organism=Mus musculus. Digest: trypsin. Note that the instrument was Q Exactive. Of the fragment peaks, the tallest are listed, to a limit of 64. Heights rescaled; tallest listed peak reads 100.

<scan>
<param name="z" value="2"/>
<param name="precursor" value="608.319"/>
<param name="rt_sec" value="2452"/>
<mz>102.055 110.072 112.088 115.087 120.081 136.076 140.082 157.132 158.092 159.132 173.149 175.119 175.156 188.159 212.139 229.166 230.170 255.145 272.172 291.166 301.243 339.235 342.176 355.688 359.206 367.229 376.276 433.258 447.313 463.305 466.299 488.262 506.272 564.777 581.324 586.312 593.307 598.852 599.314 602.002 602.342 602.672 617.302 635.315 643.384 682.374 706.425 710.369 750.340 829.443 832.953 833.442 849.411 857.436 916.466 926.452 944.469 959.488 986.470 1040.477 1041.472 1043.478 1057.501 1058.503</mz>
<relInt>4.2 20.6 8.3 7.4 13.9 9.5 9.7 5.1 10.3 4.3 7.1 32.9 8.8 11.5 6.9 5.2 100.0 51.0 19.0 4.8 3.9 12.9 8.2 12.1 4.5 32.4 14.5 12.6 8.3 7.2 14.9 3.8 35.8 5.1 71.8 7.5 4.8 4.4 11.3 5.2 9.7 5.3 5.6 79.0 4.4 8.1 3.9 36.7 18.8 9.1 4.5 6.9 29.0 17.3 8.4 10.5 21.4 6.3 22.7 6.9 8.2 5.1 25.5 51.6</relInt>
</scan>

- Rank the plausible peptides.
  * [+229.1629]-HVDEFSPR: 0.99

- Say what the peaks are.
  imm E at 102.055 | imm H at 110.072 | imm R-NH3 at 112.088 | imm F at 120.081 | y1-NH3 at 158.092 | y1 at 175.119 | whole tag at 230.170 | y2-NH3 at 255.145 | y2 at 272.172 | a1 at 339.235 | y3-NH3 at 342.176 | b4++ at 355.688 | y3 at 359.206 | b1 at 367.229 | b2 at 466.299 | y4-H2O at 488.262 | y4 at 506.272 | b3 at 581.324 | prec-H2O++ at 599.314 | y5-H2O at 617.302 | y5 at 635.315 | a4 at 682.374 | b4 at 710.369 | y6 at 750.340 | a5 at 829.443 | y7 at 849.411 | b5 at 857.436 | b6-H2O at 926.452 | b6 at 944.469

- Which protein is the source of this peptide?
  DNA replication licensing factor MCM6 (Mcm6, P97311), residues 408 to 415.

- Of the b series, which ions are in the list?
  b1, b2, b3, b4, b5 and b6.

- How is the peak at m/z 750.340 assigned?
  For m/z 750.340, the assignment is y6: the last 6 residues (DEFSPR), charge 1+.